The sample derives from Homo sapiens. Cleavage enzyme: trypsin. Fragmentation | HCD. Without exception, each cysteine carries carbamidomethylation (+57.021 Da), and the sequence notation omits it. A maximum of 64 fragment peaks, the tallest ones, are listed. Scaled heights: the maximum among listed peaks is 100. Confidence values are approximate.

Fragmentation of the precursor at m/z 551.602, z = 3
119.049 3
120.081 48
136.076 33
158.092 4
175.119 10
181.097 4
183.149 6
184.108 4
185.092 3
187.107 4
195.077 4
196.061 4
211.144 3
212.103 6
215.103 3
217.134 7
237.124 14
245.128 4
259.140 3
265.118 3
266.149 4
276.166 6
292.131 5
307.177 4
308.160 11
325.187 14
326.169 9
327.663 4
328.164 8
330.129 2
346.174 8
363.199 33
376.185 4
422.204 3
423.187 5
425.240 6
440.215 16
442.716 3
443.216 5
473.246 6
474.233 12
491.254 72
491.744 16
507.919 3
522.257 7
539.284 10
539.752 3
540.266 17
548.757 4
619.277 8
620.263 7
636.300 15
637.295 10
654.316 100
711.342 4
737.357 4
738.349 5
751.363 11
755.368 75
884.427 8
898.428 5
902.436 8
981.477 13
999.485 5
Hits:
1. NPIDVDPFTYQSTR: 0.99
Mods: none
Molecular formula: C73H109N19O25
Cleavages seen: 12 of 13
Organism: Homo sapiens
Order taken from the database: N1-P2
Fragment ions: 175.119 [y1]; 276.166 [y2]; 363.199 [y3]; 491.254 [y4]; 327.663 [y5++]; 755.368 [y6]; 902.436 [y7]; 212.103 [b2]; 325.187 [b3]; 440.215 [b4]; 539.284 [b5]; 654.316 [b6]; 751.363 [b7]; 898.428 [b8]; 999.485 [b9]; 158.092 [y1-NH3]; 259.140 [y2-NH3]; 346.174 [y3-NH3]; 473.246 [y4-H2O]; 474.233 [y4-NH3]; 237.124 [y4-H2O++]; 737.357 [y6-H2O]; 738.349 [y6-NH3]; 884.427 [y7-H2O]; 442.716 [y7-H2O++]; 548.757 [y9-H2O++]; 195.077 [b2-NH3]; 307.177 [b3-H2O]; 308.160 [b3-NH3]; 422.204 [b4-H2O]; 423.187 [b4-NH3]; 522.257 [b5-NH3]; 636.300 [b6-H2O]; 981.477 [b9-H2O]; 184.108 [a2]; 183.149 [internal PI-CO]; 187.107 [internal DV-CO]; 211.144 [internal PI]; 215.103 [internal DV]; 217.134 [internal PF-CO]; 245.128 [internal PF]; 265.118 [internal TY]; 292.131 [internal YQ]; 326.169 [internal PID]; 330.129 [internal DVD]; 425.240 [internal PIDV]; 443.216 [internal IDVD]; 540.266 [internal PIDVD]; 637.295 [internal PFTYQ]; 120.081 [immonium F]; 136.076 [immonium Y]